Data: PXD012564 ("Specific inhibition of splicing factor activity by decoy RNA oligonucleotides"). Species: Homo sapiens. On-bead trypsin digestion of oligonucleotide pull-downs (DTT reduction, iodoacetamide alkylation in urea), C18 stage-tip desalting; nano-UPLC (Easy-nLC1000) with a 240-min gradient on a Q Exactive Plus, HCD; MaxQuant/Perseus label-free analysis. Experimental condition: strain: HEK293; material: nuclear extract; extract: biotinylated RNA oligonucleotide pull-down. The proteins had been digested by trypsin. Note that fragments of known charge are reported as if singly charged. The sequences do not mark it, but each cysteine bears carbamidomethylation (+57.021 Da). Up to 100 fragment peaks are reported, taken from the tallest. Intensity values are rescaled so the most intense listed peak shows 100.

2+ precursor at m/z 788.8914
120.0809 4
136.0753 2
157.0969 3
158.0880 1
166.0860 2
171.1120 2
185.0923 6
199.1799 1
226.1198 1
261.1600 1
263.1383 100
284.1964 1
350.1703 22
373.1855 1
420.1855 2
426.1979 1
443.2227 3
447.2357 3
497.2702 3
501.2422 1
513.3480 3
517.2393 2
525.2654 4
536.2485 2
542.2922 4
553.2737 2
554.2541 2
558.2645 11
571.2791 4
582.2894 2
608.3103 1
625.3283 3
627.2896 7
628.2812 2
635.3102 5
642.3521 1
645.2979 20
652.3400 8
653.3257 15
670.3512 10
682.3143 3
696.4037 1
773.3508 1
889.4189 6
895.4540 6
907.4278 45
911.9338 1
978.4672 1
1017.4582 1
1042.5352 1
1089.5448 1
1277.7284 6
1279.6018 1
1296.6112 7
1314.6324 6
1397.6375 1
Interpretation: VGGTNLGAPGAFGQSPF, 99%
PTMs: none
Formula: C71H105N19O22
Error: +0.1 ppm
Backbone bonds with an ion: 9 of 16
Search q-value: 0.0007
From protein: Far upstream element-binding protein 3 (FUBP3, Q96I24)
Residues: 425-441
Order taken from the database: V1-G2, G3-L6, P9-A11, G13-Q14
Peaks accounted for: 120.08 = imm F, 157.10 = b2, 166.09 = y1, 171.11 = internal-LG, 185.09 = internal-SP, 226.12 = internal-GAP, 263.14 = y2, 350.17 = y3, 373.19 = internal-PGAF, 420.19 = internal-FGQS, 517.24 = y5-H2O, 525.27 = b6-NH3, 542.29 = b6, 558.26 = internal-PGAFGQ, 582.29 = b7-NH3, 642.35 = a8, 652.34 = b8-H2O, 653.33 = b8-NH3, 670.35 = b8, 682.31 = y6, 889.42 = y9-H2O, 895.45 = b11, 907.43 = y9, 978.47 = y10, 1042.54 = b12, 1314.63 = b15